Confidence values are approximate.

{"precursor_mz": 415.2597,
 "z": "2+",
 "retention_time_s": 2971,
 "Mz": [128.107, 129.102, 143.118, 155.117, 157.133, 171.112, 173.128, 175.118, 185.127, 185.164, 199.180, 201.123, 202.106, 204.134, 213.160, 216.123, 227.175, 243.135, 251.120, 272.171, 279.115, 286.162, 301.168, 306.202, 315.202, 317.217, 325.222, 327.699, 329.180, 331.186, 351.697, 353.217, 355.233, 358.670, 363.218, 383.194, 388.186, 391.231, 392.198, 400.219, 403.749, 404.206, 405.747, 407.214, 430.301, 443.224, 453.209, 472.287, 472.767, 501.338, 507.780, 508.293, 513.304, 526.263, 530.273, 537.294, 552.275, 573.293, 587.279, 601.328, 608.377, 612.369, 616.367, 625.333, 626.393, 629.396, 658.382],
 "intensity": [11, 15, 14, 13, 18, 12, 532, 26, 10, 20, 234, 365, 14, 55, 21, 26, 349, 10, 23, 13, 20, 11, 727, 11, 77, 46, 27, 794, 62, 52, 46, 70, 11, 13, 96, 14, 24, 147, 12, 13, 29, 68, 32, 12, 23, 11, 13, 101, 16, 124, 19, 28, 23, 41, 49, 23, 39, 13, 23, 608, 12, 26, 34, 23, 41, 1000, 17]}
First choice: TVQALLGK 0.98
Molecular formula: C37H68N10O11
Error: -2.5 ppm
Backbone bonds with an ion: 5 of 7
Residues whose order the peaks leave open: T1-V2, G7-K8
Identified fragments: [(204.134, "y(2)+ +GK"), (317.217, "y(3)+ +L"), (430.301, "y(4)+ +L"), (501.338, "y(5)+ +A"), (629.396, "y(6)+ +Q"), (315.202, "y(6)++"), (201.123, "b(2)+ +TV"), (329.180, "b(3)+ +Q"), (400.219, "b(4)+ +A"), (513.304, "b(5)+ +L"), (129.102, "y(1)-H2O+"), (612.369, "y(6)-NH3+"), (383.194, "b(4)-NH3+"), (608.377, "b(6)-H2O+"), (173.128, "a(2)+"), (355.233, "int. ALLG")]

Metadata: Enzyme: trypsin. Instrument used: LTQ Orbitrap Velos. Fragmentation used: CID.